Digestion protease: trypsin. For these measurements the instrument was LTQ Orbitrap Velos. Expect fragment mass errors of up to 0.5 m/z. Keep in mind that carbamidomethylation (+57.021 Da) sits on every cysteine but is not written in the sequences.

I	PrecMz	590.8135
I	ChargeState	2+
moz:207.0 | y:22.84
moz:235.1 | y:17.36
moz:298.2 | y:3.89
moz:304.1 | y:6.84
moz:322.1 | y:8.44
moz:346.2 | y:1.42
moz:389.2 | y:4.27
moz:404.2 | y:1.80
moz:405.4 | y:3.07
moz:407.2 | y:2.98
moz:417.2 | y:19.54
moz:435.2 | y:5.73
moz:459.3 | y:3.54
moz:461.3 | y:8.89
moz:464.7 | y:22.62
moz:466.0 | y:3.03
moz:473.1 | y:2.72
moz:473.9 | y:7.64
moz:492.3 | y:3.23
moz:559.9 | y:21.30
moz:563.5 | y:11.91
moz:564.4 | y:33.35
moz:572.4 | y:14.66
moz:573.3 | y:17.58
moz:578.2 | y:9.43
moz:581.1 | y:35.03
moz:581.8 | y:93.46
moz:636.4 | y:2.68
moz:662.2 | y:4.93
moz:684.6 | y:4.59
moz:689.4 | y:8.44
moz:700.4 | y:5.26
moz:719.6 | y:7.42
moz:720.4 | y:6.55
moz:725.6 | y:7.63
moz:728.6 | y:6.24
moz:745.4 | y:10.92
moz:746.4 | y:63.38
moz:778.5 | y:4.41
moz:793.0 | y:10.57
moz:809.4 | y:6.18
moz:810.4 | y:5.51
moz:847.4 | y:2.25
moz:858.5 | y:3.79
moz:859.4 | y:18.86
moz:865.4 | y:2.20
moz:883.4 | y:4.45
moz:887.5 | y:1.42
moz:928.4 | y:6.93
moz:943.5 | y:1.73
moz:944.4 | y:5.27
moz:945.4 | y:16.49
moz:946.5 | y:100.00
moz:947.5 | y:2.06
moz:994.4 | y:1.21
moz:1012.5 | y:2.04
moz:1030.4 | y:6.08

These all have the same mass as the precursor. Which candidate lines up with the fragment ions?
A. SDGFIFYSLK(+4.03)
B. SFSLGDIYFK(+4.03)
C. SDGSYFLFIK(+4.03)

Answer: B, SFSLGDIYFK(+4.03). Matched b and y ions: 3 for A, 14 for B and 2 for C.

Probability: 99%
Fragment matches: 298.2 = y2, 461.3 = y3, 689.4 = y5, 746.4 = y6, 859.4 = y7, 946.5 = y8, 473.9 = y8^2, 235.1 = b2, 322.1 = b3, 435.2 = b4, 492.3 = b5, 720.4 = b7, 883.4 = b8, 1030.4 = b9, 928.4 = y8-18, 464.7 = y8-18^2, 304.1 = b3-18, 417.2 = b4-18, 865.4 = b8-18, 1012.5 = b9-18, 207.0 = a2, 407.2 = a4, 581.8 = precursor-18^2, 947.5 = y8 13C